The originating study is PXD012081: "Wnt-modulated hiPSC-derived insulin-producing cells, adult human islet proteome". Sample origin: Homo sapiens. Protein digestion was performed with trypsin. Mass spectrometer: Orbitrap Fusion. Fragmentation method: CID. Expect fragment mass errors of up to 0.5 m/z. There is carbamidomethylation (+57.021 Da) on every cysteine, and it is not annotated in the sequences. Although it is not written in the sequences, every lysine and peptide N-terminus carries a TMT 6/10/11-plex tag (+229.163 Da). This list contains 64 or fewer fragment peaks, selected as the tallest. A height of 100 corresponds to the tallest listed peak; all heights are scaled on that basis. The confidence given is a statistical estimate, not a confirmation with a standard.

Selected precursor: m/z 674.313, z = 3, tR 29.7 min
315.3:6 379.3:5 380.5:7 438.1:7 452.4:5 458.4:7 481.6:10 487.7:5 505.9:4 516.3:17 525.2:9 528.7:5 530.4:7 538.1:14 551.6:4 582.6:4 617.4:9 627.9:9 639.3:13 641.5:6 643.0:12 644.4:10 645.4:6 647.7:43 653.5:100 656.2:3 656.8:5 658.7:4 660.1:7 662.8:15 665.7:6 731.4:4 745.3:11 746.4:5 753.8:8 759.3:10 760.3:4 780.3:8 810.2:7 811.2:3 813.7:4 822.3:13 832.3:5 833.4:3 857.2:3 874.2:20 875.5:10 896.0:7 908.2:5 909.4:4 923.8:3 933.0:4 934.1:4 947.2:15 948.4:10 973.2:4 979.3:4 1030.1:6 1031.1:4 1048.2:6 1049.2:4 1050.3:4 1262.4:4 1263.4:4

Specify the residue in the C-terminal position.
Residue: arginine (R).

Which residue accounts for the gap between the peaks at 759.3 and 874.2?
The difference is 114.9, which corresponds to aspartate (D), residue mass 115.0.

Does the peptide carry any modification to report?
Yes. Modification entry: oxidation on M13.

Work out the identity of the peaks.
379.3: y3
458.4: b2
516.3: y4
525.2: b7^2
538.1: y9^2
644.4: b3
745.3: b4
746.4: b4 13C
759.3: y6
760.3: y6 13C
822.3: b12^2
832.3: b5
833.4: b5 13C
874.2: y7
947.2: b6

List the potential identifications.
VEWTSDTVDNEHM[Oxidation]GR
Probability: 0.99
Competing matches: none

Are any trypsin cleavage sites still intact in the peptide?
It has none.

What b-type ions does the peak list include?
b2, b3, b4, b5, b6, b7 and b12.

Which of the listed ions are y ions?
y3, y4, y6, y7 and y9.

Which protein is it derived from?
E3 ubiquitin-protein ligase PPP1R11 (PPP1R11, O60927), residues 41 to 55.